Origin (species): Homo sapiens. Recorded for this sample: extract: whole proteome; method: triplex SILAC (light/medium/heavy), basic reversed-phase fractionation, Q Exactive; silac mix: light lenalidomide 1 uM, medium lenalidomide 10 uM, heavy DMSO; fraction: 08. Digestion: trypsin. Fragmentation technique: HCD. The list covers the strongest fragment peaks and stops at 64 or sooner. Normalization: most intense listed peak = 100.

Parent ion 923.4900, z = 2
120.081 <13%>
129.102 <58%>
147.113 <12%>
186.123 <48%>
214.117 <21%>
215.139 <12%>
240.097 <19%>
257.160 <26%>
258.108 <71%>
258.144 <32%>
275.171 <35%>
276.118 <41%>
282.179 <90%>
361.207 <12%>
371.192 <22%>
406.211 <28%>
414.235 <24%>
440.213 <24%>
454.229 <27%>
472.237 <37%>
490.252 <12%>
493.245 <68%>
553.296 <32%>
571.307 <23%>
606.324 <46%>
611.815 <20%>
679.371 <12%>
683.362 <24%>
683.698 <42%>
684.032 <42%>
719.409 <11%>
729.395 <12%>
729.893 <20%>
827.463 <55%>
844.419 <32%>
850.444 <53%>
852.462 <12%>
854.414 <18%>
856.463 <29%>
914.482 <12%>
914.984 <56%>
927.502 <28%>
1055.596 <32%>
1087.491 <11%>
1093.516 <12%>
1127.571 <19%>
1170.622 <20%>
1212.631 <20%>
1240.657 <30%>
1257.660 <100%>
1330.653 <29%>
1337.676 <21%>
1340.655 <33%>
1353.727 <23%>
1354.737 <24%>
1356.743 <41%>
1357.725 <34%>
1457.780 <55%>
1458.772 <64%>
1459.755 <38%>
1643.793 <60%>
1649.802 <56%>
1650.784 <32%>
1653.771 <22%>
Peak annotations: 147.113 (y1) | 275.171 (y2) | 406.211 (y3) | 493.245 (y4) | 606.324 (y5) | 719.409 (y6) | 856.463 (y7) | 927.502 (y8) | 1055.596 (y9) | 1170.622 (y10) | 1257.660 (y11) | 1356.743 (y12) | 1457.780 (y13) | 729.395 (y13(2+)) | 276.118 (b3) | 490.252 (b5) | 1127.571 (b11) | 1240.657 (b12) | 1353.727 (b13) | 850.444 (b16(2+)) | 129.102 (y1-H2O) | 257.160 (y2-H2O) | 258.144 (y2-NH3) | 827.463 (y15-H2O(2+)) | 258.108 (b3-H2O) | 371.192 (b4-H2O) | 472.237 (b5-H2O) | 571.307 (b6-H2O) | 611.815 (b12-H2O(2+)) | 914.482 (p-H2O(2+)) | 914.984 (p-NH3(2+)) | 215.139 (int. TI) | 729.893 (y13(2+) M+1) | 1354.737 (b13 M+1) | 1458.772 (y13 M+1)
Assignment: SSTITVSDKAHILSMQK, 99%
Monoisotopic mass: 1844.9666 Da
Error: -0.6 ppm
Organism: Homo sapiens